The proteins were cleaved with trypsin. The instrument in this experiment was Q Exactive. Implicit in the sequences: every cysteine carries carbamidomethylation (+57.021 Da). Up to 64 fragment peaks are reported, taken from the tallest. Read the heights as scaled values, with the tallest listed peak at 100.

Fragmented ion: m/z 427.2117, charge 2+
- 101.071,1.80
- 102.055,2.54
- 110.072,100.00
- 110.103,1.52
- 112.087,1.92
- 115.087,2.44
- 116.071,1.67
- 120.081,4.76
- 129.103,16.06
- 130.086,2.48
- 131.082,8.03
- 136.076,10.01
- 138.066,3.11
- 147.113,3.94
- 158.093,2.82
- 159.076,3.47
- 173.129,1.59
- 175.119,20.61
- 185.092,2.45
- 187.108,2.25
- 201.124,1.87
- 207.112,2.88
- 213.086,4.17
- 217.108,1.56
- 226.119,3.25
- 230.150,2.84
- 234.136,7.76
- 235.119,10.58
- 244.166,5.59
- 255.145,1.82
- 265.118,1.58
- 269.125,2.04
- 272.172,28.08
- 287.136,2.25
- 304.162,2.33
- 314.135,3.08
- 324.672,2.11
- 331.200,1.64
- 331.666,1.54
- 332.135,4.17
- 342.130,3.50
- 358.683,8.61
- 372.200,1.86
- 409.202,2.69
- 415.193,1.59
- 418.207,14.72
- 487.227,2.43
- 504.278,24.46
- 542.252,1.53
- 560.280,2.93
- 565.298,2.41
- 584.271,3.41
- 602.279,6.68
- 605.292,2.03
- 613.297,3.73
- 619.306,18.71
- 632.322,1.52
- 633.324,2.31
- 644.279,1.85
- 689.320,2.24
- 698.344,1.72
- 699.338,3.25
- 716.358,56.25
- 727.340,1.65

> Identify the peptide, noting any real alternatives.
* HPDTVER - almost certain

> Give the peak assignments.
imm(E) 102.055; imm(H) 110.072; imm(R-17) 112.087; y1-17 158.093; internal-TV-28 173.129; y1 175.119; internal-PD-28 185.092; internal-TV 201.124; internal-PD 213.086; b2-18 217.108; b2 235.119; y2-17 287.136; y2 304.162; internal-PDT 314.135; b3-18 332.135; y6^2 358.683; precursor-18^2 418.207; y4 504.278; y5-17 602.279; y5 619.306; y6-18 698.344; y6-17 699.338; y6 716.358

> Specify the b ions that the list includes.
b2.

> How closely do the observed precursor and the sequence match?
-0.2 ppm, based on a calculated m/z of 427.2118.